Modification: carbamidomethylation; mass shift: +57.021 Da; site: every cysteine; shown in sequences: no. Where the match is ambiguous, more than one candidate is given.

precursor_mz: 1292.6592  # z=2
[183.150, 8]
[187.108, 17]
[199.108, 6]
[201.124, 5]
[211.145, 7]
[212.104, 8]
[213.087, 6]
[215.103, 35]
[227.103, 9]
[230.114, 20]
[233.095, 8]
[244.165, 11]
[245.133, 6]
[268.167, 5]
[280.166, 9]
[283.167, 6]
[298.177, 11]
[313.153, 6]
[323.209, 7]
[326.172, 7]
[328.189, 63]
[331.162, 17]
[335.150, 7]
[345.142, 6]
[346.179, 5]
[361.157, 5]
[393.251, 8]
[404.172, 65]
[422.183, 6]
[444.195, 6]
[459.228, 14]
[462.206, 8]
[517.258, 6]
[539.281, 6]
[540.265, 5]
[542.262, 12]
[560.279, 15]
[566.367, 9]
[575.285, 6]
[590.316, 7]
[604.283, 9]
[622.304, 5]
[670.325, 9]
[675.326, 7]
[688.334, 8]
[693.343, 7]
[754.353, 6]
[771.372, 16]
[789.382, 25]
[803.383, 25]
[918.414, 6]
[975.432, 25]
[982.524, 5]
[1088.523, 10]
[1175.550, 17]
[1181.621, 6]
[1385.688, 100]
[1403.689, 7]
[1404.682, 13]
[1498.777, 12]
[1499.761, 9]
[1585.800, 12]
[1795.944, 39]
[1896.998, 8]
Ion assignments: -
Possible sequences: unassigned
Measured neutral mass: 2583.304 Da

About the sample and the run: The digesting enzyme was trypsin. The instrument in this experiment was Q Exactive HF; ions were fragmented by HCD.